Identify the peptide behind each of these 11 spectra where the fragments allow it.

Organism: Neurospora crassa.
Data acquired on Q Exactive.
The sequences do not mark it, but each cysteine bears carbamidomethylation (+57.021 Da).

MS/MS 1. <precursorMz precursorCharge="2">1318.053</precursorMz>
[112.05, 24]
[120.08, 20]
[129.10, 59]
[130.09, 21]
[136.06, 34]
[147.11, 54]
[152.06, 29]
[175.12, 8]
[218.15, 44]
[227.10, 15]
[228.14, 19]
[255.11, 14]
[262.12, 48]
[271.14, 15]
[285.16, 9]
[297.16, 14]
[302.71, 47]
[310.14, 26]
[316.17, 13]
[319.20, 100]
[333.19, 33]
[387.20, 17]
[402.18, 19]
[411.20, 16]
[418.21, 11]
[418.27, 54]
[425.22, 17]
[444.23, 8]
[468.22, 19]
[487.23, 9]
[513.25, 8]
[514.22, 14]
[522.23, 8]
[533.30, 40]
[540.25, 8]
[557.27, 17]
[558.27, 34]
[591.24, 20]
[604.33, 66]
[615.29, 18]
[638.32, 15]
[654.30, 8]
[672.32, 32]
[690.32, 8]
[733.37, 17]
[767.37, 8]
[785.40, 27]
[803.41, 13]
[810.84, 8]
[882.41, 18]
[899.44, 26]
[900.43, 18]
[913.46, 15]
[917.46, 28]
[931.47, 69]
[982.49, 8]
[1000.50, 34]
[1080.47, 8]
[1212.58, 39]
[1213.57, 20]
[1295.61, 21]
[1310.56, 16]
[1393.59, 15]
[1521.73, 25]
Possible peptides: no peptide assigned

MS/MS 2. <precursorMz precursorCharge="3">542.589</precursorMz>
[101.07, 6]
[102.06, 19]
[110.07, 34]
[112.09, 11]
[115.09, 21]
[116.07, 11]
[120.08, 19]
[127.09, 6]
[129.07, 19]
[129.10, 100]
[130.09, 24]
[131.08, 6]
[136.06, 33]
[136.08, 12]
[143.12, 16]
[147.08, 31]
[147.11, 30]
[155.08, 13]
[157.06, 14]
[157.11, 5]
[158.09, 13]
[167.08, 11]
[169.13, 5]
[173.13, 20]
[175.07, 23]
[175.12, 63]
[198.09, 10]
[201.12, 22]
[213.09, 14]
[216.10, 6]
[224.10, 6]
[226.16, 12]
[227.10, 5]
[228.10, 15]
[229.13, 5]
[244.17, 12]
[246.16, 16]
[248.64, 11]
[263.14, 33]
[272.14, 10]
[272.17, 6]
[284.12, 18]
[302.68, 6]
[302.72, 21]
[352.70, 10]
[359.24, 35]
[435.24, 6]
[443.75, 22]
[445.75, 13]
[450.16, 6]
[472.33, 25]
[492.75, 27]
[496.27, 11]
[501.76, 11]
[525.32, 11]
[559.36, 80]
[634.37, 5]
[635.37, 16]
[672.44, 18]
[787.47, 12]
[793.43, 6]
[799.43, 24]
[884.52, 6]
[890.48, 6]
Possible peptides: {"SSAGSQS[Phospho]GPDISLLAR": "55%", "SSAGS[Phospho]QSGPDISLLAR": "30%", "SS[Phospho]AGSQSGPDISLLAR": "10%", "S[Phospho]SAGSQSGPDISLLAR": "5%"}
The site of the modification is ambiguous.
Ions assigned (best match): 101.07 immonium Q | 112.09 immonium R-NH3 | 147.08 a2 | 157.06 b2-H2O | 157.11 y1-H2O | 158.09 y1-NH3 | 175.07 b2 | 175.12 y1 | 198.09 int SAG-H2O | 216.10 int SAG | 228.10 b3-H2O | 229.13 y2-NH3 | 246.16 y2 | 359.24 y3 | 472.33 y4 | 559.36 y5 | 672.44 y6 | 787.47 y7 | 884.52 y8

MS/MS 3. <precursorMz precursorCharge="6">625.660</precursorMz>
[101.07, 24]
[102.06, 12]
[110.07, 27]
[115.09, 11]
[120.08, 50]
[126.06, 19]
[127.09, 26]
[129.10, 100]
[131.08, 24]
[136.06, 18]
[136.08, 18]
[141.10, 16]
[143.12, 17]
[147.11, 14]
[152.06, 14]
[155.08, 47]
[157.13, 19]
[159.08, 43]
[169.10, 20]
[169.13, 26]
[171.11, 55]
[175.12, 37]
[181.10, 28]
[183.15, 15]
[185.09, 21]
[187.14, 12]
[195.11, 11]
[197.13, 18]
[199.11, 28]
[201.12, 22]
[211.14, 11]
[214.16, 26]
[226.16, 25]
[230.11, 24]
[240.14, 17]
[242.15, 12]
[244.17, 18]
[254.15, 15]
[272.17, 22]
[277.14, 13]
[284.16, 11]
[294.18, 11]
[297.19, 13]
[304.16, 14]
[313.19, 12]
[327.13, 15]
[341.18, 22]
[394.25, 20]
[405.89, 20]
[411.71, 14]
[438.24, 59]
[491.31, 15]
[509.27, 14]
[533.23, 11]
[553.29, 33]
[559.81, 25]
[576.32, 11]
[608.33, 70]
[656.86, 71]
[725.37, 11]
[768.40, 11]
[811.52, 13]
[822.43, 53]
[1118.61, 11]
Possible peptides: no peptide assigned

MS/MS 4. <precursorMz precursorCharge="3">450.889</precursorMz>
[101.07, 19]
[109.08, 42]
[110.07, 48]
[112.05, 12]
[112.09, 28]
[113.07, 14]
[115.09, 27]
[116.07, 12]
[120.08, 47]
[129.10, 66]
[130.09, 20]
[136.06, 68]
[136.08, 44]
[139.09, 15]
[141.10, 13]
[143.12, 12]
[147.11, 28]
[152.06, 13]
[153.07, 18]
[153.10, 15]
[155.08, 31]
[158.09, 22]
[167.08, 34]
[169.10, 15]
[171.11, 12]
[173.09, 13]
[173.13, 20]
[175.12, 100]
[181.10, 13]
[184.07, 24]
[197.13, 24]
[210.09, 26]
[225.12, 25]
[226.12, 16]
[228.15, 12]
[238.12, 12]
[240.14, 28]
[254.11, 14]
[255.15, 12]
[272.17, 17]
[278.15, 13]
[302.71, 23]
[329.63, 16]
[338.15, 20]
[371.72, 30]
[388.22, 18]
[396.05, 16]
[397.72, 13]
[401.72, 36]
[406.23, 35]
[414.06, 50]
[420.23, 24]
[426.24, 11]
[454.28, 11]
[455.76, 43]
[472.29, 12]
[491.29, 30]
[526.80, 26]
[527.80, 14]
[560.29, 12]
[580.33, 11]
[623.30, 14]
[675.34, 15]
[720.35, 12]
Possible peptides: {"EAAAVS[Phospho]PSLNRR": "99%"}
Calculated monoisotopic mass: 1349.6453 Da
Ions assigned: 112.09 immonium R-NH3 | 158.09 y1-NH3 | 173.09 a2 | 175.12 y1 | 254.11 b3-H2O | 371.72 y6(2+) | 406.23 y7-H3PO4(2+) | 455.76 y8-H3PO4(2+) | 491.29 y9-H3PO4(2+) | 526.80 y10-H3PO4(2+)

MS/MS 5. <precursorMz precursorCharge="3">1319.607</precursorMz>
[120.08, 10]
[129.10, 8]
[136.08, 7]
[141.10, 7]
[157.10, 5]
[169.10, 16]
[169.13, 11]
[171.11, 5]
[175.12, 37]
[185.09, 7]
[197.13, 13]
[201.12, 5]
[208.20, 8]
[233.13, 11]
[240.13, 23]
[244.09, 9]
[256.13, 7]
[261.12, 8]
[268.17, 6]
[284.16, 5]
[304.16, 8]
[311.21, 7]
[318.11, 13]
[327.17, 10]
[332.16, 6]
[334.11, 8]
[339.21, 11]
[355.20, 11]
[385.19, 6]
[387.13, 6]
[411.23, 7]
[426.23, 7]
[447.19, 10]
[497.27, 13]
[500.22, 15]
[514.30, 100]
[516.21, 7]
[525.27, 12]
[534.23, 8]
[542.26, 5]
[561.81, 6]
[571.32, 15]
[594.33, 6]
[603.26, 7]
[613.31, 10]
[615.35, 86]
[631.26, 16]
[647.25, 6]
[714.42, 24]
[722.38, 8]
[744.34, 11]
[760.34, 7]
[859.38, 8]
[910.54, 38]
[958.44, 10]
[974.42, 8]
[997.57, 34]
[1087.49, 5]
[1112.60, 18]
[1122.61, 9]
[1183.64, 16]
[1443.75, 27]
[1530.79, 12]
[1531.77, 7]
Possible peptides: unassigned

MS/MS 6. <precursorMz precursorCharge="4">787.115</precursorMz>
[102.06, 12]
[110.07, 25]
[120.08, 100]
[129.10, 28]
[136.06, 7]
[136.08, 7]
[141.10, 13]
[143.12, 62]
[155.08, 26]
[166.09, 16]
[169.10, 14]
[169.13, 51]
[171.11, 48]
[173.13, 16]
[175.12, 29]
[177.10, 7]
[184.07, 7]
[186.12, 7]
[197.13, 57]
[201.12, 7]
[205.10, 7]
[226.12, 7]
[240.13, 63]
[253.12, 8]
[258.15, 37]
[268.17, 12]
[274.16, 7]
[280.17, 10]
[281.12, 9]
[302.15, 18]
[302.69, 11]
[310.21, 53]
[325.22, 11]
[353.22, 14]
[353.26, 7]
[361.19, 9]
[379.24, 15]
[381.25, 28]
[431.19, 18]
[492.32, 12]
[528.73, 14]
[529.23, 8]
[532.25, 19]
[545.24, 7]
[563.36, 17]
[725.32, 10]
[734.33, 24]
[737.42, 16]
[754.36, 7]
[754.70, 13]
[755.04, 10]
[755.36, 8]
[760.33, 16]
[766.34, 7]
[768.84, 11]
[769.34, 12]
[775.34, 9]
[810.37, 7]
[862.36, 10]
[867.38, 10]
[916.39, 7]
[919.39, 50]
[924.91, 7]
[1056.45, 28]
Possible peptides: not identified

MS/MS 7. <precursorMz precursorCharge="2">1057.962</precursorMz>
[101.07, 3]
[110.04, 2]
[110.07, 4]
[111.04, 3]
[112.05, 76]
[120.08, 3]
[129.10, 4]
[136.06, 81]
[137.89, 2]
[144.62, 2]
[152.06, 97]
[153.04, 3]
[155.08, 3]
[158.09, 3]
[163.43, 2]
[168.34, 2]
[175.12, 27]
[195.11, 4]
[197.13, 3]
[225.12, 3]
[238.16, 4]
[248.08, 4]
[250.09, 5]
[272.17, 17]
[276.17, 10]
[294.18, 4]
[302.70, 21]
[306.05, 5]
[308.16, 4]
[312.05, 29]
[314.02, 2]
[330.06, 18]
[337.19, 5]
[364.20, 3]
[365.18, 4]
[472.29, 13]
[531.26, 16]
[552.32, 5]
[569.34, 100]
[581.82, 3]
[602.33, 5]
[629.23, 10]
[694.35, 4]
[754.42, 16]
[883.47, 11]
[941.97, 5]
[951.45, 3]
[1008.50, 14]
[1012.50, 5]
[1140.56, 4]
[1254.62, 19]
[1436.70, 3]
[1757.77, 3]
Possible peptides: {"QLT[Phospho]GTT[Phospho]VNQEEGQPPVTR": "65%", "QLTGT[Phospho]T[Phospho]VNQEEGQPPVTR": "20%", "QLT[Phospho]GT[Phospho]TVNQEEGQPPVTR": "15%"}
The site of the modification is ambiguous.
Ions assigned (best match): 101.07 a1 | 158.09 y1-NH3 | 175.12 y1 | 225.12 b2-NH3 | 276.17 y2 | 294.18 int PPV | 472.29 y4 | 552.32 y5-NH3 | 569.34 y5 | 754.42 y7 | 883.47 y8 | 1012.50 y9 | 1140.56 y10 | 1254.62 y11 | 1436.70 y13-H3PO4

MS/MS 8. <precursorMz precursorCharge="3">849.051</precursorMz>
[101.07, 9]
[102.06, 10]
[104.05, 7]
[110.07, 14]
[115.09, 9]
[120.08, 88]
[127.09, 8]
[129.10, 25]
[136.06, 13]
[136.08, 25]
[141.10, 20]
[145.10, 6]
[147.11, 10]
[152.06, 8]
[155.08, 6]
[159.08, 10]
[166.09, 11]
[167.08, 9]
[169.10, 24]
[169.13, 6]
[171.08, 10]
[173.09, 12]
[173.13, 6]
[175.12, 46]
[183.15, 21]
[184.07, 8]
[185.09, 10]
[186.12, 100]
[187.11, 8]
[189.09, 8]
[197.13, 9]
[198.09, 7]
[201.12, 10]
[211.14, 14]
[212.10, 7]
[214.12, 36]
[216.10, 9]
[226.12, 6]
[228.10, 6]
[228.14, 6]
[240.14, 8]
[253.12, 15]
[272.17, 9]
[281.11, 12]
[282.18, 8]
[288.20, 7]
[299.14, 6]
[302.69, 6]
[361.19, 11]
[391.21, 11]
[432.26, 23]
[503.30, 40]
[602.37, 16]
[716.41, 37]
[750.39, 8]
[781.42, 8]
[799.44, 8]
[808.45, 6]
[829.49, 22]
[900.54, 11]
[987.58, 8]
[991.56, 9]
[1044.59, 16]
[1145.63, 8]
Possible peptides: unknown

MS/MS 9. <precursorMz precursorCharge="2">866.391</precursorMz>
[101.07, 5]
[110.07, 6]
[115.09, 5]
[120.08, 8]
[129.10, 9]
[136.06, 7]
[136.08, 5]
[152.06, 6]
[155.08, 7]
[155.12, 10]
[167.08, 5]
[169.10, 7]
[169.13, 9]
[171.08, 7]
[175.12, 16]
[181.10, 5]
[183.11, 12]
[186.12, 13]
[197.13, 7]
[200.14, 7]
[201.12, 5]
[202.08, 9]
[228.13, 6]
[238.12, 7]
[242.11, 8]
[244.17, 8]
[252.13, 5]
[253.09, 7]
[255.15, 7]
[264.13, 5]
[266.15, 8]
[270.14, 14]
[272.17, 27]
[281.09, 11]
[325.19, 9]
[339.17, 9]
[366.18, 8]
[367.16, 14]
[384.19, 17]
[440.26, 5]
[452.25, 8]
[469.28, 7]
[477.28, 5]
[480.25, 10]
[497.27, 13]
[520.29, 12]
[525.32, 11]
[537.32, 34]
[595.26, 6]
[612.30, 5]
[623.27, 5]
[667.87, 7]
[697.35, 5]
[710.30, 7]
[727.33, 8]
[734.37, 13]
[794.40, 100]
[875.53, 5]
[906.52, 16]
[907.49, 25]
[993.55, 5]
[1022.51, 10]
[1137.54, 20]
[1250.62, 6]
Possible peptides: {"SLS[Phospho]NIDDIPCPPAPR": "70%", "S[Phospho]LSNIDDIPCPPAPR": "25%"}
The site of the modification is ambiguous.
Ions assigned (best match): 169.10 int PA | 175.12 y1 | 183.11 b2-H2O | 200.14 int NI-CO | 201.12 b2 | 228.13 int NI | 253.09 int LS[Phospho]-CO | 255.15 y2-NH3 | 266.15 int PPA | 270.14 b3-H3PO4 | 272.17 y2 | 281.09 int LS[Phospho] | 384.19 b4-H3PO4 | 440.26 y4 | 497.27 b5-H3PO4 | 520.29 y5-NH3 | 537.32 y5 | 612.30 b6-H3PO4 | 697.35 y6 | 727.33 b7-H3PO4 | 794.40 y7 | 907.49 y8 | 1022.51 y9 | 1137.54 y10 | 1250.62 y11

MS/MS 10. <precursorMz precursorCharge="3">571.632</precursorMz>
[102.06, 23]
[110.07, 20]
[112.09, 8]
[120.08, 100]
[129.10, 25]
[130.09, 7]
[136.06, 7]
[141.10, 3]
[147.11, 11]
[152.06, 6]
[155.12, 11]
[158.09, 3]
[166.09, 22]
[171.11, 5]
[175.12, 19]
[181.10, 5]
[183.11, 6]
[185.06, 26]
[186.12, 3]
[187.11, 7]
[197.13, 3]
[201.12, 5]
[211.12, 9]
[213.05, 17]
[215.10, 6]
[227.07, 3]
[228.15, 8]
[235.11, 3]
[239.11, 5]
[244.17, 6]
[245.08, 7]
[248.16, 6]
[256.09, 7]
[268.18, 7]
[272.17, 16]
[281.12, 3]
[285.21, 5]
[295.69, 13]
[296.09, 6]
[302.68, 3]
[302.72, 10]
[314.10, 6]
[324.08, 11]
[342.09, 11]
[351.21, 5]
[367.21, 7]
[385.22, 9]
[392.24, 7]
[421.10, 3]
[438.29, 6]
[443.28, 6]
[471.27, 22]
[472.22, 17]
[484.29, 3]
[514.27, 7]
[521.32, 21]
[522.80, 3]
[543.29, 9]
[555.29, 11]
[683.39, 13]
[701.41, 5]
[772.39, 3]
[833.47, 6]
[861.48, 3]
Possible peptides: {"ARPIT[Phospho]PTNVAQVHTK": "90%", "ARPITPT[Phospho]NVAQVHTK": "10%"}
The site of the modification is ambiguous.
Calculated monoisotopic mass: 1711.8771 Da
Ions assigned (best match): 110.07 immonium H | 112.09 immonium R-NH3 | 129.10 y1-H2O | 130.09 y1-NH3 | 147.11 y1 | 211.12 b2-NH3 | 228.15 b2 | 248.16 y2 | 367.21 y3-H2O | 385.22 y3 | 438.29 b4 | 484.29 y4 | 521.32 b5-H3PO4 | 683.39 y6 | 833.47 b8-H3PO4

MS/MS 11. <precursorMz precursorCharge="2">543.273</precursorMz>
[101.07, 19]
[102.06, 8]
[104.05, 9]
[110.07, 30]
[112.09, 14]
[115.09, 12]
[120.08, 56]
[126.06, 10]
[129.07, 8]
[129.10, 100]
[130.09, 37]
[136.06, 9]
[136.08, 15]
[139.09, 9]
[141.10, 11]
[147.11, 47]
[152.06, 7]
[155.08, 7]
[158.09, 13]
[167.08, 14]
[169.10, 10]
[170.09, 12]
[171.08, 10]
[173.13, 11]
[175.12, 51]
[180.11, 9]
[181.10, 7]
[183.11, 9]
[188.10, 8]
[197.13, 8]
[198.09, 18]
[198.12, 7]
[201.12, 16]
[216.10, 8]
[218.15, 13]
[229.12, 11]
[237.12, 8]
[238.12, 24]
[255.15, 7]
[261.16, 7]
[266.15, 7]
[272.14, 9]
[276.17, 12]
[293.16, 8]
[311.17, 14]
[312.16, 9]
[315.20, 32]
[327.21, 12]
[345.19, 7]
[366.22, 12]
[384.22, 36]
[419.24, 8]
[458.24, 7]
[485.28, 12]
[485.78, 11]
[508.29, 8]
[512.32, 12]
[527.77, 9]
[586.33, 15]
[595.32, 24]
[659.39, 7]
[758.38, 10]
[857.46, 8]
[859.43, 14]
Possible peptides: {"QSLFKS[Phospho]PAK": "99%"}
Calculated monoisotopic mass: 1084.5318 Da
Ions assigned: 101.07 a1 | 120.08 immonium F | 129.10 y1-H2O | 130.09 y1-NH3 | 147.11 y1 | 188.10 a2 | 198.09 b2-H2O | 201.12 y2-NH3 | 216.10 b2 | 218.15 y2 | 311.17 b3-H2O | 312.16 b3-NH3 | 315.20 y3 | 384.22 y4-H3PO4 | 458.24 b4-H2O | 512.32 y5-H3PO4 | 586.33 b5-H2O | 659.39 y6-H3PO4